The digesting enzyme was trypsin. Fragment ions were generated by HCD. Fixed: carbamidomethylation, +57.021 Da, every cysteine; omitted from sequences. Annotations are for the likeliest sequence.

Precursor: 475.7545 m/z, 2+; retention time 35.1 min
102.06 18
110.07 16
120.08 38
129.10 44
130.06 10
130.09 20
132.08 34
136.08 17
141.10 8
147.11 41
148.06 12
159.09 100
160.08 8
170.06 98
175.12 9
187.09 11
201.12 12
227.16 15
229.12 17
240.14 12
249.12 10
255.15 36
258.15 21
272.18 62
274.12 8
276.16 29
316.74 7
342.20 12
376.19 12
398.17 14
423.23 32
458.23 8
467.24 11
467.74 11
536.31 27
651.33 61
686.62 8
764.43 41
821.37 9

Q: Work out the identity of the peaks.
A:
147.11  y1 +K
276.16  y2 +E
423.23  y3 +F
536.31  y4 +I
651.33  y5 +D
764.43  y6 +I
129.10  y1-H2O
130.09  y1-NH3
258.15  y2-H2O
272.18  a2
467.24  prec-NH3++
201.12  ID-CO internal
229.12  ID internal
342.20  IDI internal
376.19  DIF internal
102.06  imm(E)
120.08  imm(F)
159.09  imm(W)
467.74  prec-NH3++ isotope

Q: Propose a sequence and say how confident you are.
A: WIDIFEK, probability 0.99

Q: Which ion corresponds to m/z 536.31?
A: It is y4 at m/z 536.31: the last 4 residues (IFEK), charge 1+.

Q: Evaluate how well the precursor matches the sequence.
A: Against the calculated m/z of 475.7527, the error is +3.7 ppm.

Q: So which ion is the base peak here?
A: m/z: 159.09 | Ion: imm(W) | Description: the immonium ion of tryptophan